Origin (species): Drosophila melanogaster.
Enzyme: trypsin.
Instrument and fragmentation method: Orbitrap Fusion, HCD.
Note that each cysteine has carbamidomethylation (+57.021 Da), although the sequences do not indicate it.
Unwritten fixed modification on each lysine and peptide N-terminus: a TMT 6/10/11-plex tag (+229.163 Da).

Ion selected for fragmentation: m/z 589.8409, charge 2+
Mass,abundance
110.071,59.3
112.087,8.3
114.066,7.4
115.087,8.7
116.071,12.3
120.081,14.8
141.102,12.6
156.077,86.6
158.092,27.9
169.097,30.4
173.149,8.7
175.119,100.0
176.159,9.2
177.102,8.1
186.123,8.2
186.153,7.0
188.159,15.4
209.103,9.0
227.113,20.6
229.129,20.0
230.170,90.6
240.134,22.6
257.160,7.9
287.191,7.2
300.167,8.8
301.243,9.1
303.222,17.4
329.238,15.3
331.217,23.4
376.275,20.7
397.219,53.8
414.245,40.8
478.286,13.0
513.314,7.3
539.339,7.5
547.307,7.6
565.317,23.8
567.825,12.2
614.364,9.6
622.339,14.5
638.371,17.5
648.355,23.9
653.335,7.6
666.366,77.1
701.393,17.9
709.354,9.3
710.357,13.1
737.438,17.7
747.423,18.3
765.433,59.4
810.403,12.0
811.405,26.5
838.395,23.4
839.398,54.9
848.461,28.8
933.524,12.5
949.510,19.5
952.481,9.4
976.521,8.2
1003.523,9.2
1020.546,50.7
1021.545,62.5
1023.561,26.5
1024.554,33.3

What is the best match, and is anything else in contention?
{"TFSTVPAAR": "99%"}

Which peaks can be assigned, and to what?
112.087,R-NH3 immonium
120.081,F immonium
141.102,PA-CO internal
158.092,y1-NH3
169.097,PA internal
175.119,y1
229.129,y2-NH3
230.170,tag ion
240.134,PAA internal
257.160,y5++
300.167,y3-NH3
303.222,a1
331.217,b1
397.219,y4-NH3
414.245,y4
478.286,b2
513.314,y5
547.307,b3-H2O
565.317,b3
614.364,y6
638.371,a4
648.355,b4-H2O
666.366,b4
701.393,y7
737.438,a5
747.423,b5-H2O
765.433,b5
848.461,y8
933.524,b7

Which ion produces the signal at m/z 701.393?
mz=701.393; ion=y7; description=the last 7 residues (STVPAAR), charge 1+

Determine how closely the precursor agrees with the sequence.
Theoretical m/z 589.8402; mass error +1.2 ppm.

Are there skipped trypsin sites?
None.

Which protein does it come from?
Dynein heavy chain, cytoplasmic (Dhc64C, P37276), residues 4144 to 4152.